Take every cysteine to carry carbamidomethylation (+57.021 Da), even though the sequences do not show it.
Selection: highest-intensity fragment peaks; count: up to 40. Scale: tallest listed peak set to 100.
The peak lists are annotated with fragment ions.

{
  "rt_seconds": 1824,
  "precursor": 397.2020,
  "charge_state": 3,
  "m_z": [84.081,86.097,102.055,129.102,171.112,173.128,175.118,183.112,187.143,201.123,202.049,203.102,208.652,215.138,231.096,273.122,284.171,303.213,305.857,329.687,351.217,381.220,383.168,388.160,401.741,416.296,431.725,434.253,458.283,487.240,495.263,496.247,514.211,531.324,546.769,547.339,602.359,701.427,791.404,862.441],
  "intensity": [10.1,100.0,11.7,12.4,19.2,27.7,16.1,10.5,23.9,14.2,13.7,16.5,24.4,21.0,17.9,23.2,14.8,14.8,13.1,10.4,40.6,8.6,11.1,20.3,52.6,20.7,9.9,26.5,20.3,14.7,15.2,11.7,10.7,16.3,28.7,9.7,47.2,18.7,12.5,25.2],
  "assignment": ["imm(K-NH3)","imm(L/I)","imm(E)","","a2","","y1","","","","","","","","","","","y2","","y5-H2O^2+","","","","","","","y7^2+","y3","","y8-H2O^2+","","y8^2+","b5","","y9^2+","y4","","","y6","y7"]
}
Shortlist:
#1 PTEADELMKR - confident, 99%
Modifications: none
Chemical formula: C49H84N14O18S
Monoisotopic mass: 1188.5809 Da
Mass error: +2.8 ppm
Intensity explained: 40%
Bond coverage: 9 of 9
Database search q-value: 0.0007
From protein: Glucose-6-phosphate 1-dehydrogenase (G6PD, P11413)
Position in protein: 489-498
Species: Homo sapiens
Termini: one end was not made by the enzyme

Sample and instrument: The biological source of the sample is Homo sapiens. The sample: strain: HEK293T; material: immunoprecipitated Flag-tagged G6PD (gel band); extract: anti-Flag immunoprecipitation, in-gel tryptic digest. Digestion enzyme: trypsin. Acquisition: HCD on Q Exactive.